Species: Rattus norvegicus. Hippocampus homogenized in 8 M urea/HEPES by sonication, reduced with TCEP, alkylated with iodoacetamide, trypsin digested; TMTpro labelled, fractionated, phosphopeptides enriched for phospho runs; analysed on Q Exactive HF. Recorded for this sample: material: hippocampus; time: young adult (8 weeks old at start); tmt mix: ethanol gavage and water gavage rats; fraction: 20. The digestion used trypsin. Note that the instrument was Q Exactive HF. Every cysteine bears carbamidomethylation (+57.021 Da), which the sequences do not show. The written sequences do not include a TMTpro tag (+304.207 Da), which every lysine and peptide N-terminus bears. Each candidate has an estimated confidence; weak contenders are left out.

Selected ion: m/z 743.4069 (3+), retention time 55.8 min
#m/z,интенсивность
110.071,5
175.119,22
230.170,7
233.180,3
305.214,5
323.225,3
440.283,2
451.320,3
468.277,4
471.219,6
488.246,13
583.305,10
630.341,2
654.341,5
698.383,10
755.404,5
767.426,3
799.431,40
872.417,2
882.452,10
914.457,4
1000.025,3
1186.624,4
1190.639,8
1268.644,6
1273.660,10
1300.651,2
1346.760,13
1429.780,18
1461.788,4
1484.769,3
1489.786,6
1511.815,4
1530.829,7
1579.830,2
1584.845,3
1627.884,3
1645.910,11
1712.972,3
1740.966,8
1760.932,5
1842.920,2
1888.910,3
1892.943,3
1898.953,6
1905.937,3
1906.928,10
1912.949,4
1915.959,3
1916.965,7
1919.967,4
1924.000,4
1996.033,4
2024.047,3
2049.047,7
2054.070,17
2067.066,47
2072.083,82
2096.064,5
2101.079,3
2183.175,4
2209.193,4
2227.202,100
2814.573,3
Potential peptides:
1. YDAIDKDTPIPTDR (firm)
PTMs: only the fixed ones
Elemental formula: C86[13C]14H160N20[15N]4O32
Matched intensity: 34%
Bond coverage: 11 of 13
Order not shown by the fragments: P11-D13
Identified fragments: 175.119 y1, 488.246 y4, 698.383 y6, 799.431 y7, 914.457 y8, 1346.760 y9, 1461.788 y10, 1645.910 y12, 1760.932 y13, 468.277 b1, 583.305 b2, 654.341 b3, 767.426 b4, 882.452 b5, 1429.780 b7, 1530.829 b8, 1627.884 b9, 1740.966 b10, 471.219 y4-NH3, 440.283 a1, 1712.972 a10, 305.214 whole tag